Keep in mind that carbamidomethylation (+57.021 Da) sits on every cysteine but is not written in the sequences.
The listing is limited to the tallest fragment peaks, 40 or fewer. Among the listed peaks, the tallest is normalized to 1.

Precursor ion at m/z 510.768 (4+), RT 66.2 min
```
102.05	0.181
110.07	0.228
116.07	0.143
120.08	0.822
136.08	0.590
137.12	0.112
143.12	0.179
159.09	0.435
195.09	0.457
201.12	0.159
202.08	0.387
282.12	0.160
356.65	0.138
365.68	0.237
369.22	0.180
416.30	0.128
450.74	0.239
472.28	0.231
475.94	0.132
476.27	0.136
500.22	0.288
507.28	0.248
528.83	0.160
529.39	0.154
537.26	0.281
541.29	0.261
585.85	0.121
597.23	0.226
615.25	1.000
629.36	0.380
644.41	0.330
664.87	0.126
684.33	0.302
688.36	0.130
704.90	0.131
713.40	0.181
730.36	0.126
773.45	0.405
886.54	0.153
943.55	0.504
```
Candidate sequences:
1. GHSFADPASNLGLEDIIRK (firm)
Modified residues: none
Calculated mass: 2039.0436 Da
Share of listed intensity explained: 65%
Backbone bonds with an ion: 13 of 18
Residues the ladder does not order: G1-H2, F4-A5, D15-I16, I17-K19
Fragment assignments: 416.30: y3, 644.41: y5, 773.45: y6, 886.54: y7, 943.55: y8, 472.28: y8^2+, 528.83: y9^2+, 585.85: y10^2+, 629.36: y11^2+, 664.87: y12^2+, 713.40: y13^2+, 475.94: y13^3+, 195.09: b2, 282.12: b3, 500.22: b5, 615.25: b6, 356.65: b7^2+, 704.90: y13-NH3^2+, 597.23: b6-H2O, 202.08: int(SN), 102.05: E immonium, 110.07: H immonium, 120.08: F immonium, 476.27: y13^3+ isotope

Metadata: Organism(s): Homo sapiens. Sample conditions: extract: whole proteome; method: triplex SILAC (light/medium/heavy), basic reversed-phase fractionation, Q Exactive; silac mix: light lenalidomide 1 uM, medium lenalidomide 10 uM, heavy DMSO; fraction: 12. The digestion used trypsin. Fragmentation method: HCD.